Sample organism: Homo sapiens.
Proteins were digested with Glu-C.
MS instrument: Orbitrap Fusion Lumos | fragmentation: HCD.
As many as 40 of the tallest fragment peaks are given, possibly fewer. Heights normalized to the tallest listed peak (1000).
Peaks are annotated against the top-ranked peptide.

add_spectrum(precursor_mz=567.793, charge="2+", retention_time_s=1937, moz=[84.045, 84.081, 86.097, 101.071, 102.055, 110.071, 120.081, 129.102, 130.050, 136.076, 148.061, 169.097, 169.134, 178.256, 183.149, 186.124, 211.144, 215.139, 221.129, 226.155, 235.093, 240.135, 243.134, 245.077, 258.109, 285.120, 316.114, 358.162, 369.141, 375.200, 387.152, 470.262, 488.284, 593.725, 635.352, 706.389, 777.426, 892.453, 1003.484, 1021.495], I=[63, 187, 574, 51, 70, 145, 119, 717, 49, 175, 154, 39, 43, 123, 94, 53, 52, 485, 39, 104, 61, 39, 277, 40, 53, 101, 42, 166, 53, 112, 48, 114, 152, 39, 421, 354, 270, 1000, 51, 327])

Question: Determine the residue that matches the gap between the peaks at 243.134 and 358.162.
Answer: They sit 115.028 apart, and that matches aspartate (D) (residue mass 115.027).

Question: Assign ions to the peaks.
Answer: imm(E-H2O) = 84.045, imm(L/I) = 86.097, imm(E) = 102.055, imm(F) = 120.081, y1-H2O = 130.050, y1 = 148.061, a2 = 215.139, b2 = 243.134, int. ED = 245.077, int. DAA = 258.109, int. EDA = 316.114, b3 = 358.162, y3 = 375.200, int. EDAA = 387.152, y4 = 488.284, y5 = 635.352, y6 = 706.389, y7 = 777.426, y8 = 892.453, y9-H2O = 1003.484, y9 = 1021.495

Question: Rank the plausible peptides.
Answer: IEDAAFLARE (99%)

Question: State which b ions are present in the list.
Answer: b2 and b3.

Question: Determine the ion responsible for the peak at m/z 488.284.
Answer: The signal at m/z 488.284 corresponds to y4, namely the last 4 residues (LARE), charge 1+.

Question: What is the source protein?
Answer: Erlin-1 (ERLIN1, O75477), residues 247 to 256 (not unique: other genes encoding it, 1).